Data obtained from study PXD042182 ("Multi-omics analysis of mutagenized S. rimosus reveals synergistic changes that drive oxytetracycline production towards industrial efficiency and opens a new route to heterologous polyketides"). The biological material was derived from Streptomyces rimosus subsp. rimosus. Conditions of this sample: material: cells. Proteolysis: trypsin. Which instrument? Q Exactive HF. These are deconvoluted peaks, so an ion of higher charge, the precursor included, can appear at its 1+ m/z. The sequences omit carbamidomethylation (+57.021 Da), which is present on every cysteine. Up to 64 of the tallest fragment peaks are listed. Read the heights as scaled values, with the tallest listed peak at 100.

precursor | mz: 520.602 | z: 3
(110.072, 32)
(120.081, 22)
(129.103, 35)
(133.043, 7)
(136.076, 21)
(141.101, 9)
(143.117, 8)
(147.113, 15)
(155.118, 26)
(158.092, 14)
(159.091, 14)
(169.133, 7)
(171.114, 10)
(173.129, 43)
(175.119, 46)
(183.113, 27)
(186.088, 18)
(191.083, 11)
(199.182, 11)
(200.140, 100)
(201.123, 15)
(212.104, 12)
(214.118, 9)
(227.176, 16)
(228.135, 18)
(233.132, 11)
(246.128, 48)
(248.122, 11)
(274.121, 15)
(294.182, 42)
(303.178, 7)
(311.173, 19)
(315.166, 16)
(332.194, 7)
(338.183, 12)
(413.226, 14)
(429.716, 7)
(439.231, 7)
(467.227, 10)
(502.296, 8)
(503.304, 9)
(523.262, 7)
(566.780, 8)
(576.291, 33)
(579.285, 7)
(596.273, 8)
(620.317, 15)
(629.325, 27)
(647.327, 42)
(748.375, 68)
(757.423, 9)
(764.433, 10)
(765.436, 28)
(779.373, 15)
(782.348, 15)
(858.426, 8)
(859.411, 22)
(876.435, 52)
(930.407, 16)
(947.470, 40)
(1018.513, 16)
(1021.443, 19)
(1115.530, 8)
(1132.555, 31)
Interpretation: NLTVNAAQTAYTHR - 0.99
PTMs: none; Chemical formula: C66H106N22O22; Calculated mass: 1558.7852 Da; Intensity explained: 56%; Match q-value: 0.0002; Source protein: Long-chain-fatty-acid--CoA ligase (lcfB1, A0ABY3YSN3); Location: 215-228; Species: Streptomyces rimosus; Precursor neutral mass: 1558.784 Da; Order not fixed by the main ion series: N1-L2, T3-V4, T12-H13
Matched peaks: 200.140 is a2, 748.375 is y6, 876.435 is y7, 175.119 is y1, 173.129 is int TV-CO, 647.327 is y5, 947.470 is y8, 576.291 is y4, 110.072 is imm(H), 1132.555 is y10, 183.113 is int TV-H2O, 859.411 is y7-NH3, 136.076 is imm(Y), 311.173 is b3-H2O, 186.088 is int NA, 228.135 is b2, 1018.513 is y9, 315.166 is y5-H2O²⁺, 201.123 is int TV, 158.092 is y1-NH3, 413.226 is y3, 214.118 is int VN, 858.426 is y7-H2O, 1115.530 is y10-NH3, 566.780 is y10²⁺, 429.716 is y7-H2O²⁺